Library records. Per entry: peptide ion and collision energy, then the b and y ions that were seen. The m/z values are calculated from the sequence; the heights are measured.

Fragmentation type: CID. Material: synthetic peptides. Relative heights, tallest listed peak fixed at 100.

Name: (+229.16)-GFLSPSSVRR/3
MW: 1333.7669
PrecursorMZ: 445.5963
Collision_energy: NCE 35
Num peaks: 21
175.1190 32 y1
215.6479 3 y3²⁺
259.1639 5 y4²⁺
287.1917 4 b1
302.6799 4 y5²⁺
331.2201 15 y2
351.2063 73 y6²⁺
394.7223 18 y7²⁺
430.2885 100 y3
434.2601 73 b2
517.3205 32 y4
524.7985 12 y9²⁺
547.3442 49 b3
580.8349 59 b9²⁺
604.3525 14 y5
634.3762 74 b4
701.4053 11 y6
788.4373 1 y7
818.4610 3 b6
905.4930 3 b7
1004.5614 1 b8

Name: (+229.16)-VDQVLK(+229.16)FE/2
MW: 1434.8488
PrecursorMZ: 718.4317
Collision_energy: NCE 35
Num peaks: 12
329.2386 14 b1
444.2656 81 b2
571.3709 100 b6²⁺
572.3242 31 b3
644.9051 40 b7²⁺
652.3867 22 y3
671.3926 23 b4
765.4708 31 y4
784.4766 21 b5
864.5392 15 y5
992.5978 50 y6
1107.6248 31 y7

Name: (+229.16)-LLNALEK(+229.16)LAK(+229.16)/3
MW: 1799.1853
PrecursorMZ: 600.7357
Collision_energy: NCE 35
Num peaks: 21
188.6415 2 y1²⁺
343.2543 27 b1
376.2757 22 y1
447.3128 33 y2
456.3383 19 b2
459.3311 80 y4²⁺
523.8524 20 y5²⁺
560.3969 27 y3
570.3813 16 b3
580.3943 27 y6²⁺
615.9129 17 y7²⁺
620.9051 44 b7²⁺
641.4184 16 b4
672.9344 52 y8²⁺
677.4471 50 b8²⁺
712.9657 20 b9²⁺
729.4764 100 y9²⁺
754.5024 14 b5
883.5450 23 b6
917.6548 5 y4
1046.6974 3 y5

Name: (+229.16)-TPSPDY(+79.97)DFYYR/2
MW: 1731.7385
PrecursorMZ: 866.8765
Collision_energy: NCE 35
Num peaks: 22
331.2179 41 b1
338.1823 6 y2
428.2707 3 b2
501.2456 6 y3
515.3027 19 b3
609.7288 9 y8²⁺
612.3555 1 b4
648.3140 100 y4
653.2448 2 y9²⁺
701.7712 6 y10²⁺
727.3824 47 b5
763.3409 9 y5
970.4120 3 b6
1006.3706 57 y6
1085.4390 52 b7
1121.3976 4 y7
1218.4503 35 y8
1232.5074 8 b8
1305.4824 14 y9
1395.5707 11 b9
1402.5352 96 y10
1558.6340 9 b10